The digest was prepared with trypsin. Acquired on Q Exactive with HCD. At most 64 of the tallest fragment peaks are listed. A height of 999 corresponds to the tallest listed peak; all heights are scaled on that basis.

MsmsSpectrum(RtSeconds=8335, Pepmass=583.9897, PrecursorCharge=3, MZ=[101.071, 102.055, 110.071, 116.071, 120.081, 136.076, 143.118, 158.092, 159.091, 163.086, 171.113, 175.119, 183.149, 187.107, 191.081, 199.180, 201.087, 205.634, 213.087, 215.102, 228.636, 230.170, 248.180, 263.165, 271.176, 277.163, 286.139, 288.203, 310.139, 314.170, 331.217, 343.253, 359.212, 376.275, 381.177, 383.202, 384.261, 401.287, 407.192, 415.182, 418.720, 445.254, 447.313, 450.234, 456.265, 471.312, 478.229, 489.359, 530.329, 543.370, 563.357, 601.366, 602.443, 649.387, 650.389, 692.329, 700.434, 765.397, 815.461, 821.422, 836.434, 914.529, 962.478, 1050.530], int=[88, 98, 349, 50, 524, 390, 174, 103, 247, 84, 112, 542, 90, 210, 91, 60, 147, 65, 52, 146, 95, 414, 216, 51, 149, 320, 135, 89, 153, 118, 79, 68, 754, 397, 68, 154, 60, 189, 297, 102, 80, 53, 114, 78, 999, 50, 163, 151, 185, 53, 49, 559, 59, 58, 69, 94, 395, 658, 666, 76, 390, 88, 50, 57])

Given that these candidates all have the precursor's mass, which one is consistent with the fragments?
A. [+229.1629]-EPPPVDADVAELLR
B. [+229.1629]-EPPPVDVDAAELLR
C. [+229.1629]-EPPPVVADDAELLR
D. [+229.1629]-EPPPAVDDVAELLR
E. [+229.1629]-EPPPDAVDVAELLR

[+229.1629]-EPPPDAVDVAELLR, candidate E. Compare the matched b and y ions: 10 for A, 7 for B, 7 for C, 10 for D and 13 for E.

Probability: 0.99
Ions assigned: immonium E (102.06), int AV-CO (143.12), y1-NH3 (158.09), int AV (171.11), y1 (175.12), int VD-CO (187.11), int AE (201.09), int PD (213.09), int VD (215.10), whole tag (230.17), y2-NH3 (271.18), int DAV (286.14), y2 (288.20), int PPD (310.14), int VDV (314.17), a1 (331.22), b1 (359.21), int PPDA (381.18), y3-NH3 (384.26), y3 (401.29), int PPPD (407.19), int DVAE (415.18), b2 (456.27), int PPPDA (478.23), y4 (530.33), y5 (601.37), y6 (700.43), b5 (765.40), y7 (815.46), b6 (836.43), y8 (914.53), b8 (1050.53)